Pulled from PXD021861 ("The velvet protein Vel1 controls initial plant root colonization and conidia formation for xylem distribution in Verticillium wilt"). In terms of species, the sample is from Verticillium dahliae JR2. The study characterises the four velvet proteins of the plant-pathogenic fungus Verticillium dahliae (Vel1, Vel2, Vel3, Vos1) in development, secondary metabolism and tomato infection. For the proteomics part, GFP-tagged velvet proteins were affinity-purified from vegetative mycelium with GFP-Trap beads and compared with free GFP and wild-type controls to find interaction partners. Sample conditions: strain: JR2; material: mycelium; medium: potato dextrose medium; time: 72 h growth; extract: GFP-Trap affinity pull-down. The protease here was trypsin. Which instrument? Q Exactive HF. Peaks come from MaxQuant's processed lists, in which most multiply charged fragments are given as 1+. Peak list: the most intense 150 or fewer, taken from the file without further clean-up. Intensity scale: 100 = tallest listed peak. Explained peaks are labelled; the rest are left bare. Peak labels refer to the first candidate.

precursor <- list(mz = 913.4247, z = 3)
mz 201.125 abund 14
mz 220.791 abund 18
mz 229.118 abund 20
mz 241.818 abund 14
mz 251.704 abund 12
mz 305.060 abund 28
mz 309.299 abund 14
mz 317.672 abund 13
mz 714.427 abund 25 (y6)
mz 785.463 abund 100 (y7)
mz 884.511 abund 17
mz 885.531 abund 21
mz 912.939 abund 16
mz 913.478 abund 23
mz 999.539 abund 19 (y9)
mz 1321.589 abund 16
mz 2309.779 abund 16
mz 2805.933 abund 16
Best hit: IGLADAGDTM[Oxidation]GDSNFEEDVANQAILR - tentative, 60%; else anything else - tentative, 40%
Precursor neutral mass: 2737.252 Da